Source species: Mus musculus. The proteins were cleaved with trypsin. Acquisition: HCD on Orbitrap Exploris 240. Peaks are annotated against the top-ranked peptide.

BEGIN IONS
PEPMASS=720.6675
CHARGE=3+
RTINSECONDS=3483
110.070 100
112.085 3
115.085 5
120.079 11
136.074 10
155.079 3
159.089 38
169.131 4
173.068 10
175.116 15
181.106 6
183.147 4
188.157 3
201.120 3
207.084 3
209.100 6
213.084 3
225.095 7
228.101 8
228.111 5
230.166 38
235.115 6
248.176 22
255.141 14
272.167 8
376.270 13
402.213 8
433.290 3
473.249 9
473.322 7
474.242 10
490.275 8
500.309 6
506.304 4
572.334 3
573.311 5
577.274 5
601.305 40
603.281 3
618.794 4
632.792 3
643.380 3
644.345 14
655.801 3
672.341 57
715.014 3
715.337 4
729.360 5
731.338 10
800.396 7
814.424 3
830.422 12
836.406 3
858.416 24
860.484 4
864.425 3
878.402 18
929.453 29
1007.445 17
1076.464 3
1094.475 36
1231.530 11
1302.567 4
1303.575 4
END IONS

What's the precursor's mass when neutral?
A neutral mass of 2158.981 Da follows from (m/z − 1.00728) × 3.

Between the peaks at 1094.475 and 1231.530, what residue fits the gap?
Between the peaks lies a gap of 137.055, matching histidine (H), for which the residue mass is 137.059.

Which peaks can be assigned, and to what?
{"175.116": "y1", "272.167": "y2", "474.242": "y4", "603.281": "y5", "731.338": "y7", "878.402": "y8", "1007.445": "y9", "1094.475": "y10", "1231.530": "y11", "1302.567": "y12", "402.213": "b2", "473.249": "b3", "601.305": "b4", "672.341": "b5", "858.416": "b6", "929.453": "b7", "577.274": "b9^2", "255.141": "y2-NH3", "1076.464": "y10-H2O", "632.792": "b10-H2O^2", "573.311": "a4", "644.345": "a5", "830.422": "a6", "181.106": "internal AH-CO", "207.084": "internal HS-H2O", "209.100": "internal AH", "225.095": "internal HS", "110.070": "imm H", "112.085": "imm R-NH3", "120.079": "imm F", "159.089": "imm W", "230.166": "intact tag", "1303.575": "y12 iso1"}

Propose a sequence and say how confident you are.
(tmt)-GDAQAWAHSEFGAEAMPR
P(correct): 0.99

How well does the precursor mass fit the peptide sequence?
The m/z calculates to 720.6759, so the error is -11.6 ppm.

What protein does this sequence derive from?
G-protein coupled receptor-associated sorting protein 2 (Gprasp2, Q8BUY8), residues 121 to 138.

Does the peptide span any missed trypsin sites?
It has none.